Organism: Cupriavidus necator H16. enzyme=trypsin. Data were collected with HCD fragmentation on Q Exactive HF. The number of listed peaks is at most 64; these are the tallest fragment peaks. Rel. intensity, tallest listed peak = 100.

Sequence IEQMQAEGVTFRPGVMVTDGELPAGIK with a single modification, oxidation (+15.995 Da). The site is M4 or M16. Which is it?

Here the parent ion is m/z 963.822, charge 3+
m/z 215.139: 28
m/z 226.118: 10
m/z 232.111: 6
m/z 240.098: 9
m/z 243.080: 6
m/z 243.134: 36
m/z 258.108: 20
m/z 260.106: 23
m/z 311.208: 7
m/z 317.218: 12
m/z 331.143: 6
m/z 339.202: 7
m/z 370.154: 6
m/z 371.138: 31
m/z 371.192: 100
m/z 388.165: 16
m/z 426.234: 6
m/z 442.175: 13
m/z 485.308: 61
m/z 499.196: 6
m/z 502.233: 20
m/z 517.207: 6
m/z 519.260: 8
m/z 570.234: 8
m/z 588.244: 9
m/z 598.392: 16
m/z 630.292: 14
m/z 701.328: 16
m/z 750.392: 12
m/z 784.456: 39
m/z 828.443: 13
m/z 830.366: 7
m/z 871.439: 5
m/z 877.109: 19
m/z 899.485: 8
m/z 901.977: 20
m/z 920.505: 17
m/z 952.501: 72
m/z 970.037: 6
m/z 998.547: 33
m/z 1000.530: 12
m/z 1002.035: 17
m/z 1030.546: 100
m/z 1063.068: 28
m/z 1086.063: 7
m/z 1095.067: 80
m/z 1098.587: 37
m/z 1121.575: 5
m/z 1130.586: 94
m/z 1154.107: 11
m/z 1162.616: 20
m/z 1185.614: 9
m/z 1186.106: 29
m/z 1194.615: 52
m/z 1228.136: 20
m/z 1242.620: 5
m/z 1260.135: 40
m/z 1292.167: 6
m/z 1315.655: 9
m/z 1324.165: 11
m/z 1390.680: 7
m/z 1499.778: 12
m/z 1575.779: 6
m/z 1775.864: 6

Site assignment: M16 (IEQMQAEGVTFRPGVM(+15.99)VTDGELPAGIK). For y20++ at 1030.546, y21++ at 1095.067 and y22++ at 1130.586, M16 gives a match and placement on M4 gives none.

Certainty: 99%
Matched peaks:
a2	215.139
int(PAG)	226.118
int(QM-CO)	232.111
int(EQ-H2O)	240.098
b2	243.134
int(EQ)	258.108
int(QM)	260.106
y3	317.218
int(MQA)	331.143
int(LPAG)	339.202
b3	371.192
int(QMQ)	388.165
y5	485.308
b4	502.233
int(EQMQ)	517.207
y6	598.392
b5	630.292
b6	701.328
y15++	750.392
y8	784.456
y16++	828.443
b7	830.366
y9	899.485
y17++	901.977
y18-CH4SO++	920.505
y18++	952.501
y19-CH4SO++	970.037
y20-CH4SO++	998.547
y10	1000.530
y19++	1002.035
y20++	1030.546
y21-CH4SO++	1063.068
y21-H2O++	1086.063
y21++	1095.067
y22-CH4SO++	1098.587
y22-H2O++	1121.575
y22++	1130.586
y23-CH4SO++	1162.616
y23-H2O++	1185.614
y23-NH3++	1186.106
y23++	1194.615
y24-CH4SO++	1228.136
y24++	1260.135
y25-CH4SO++	1292.167
y25++	1324.165
b12	1390.680
y15	1499.778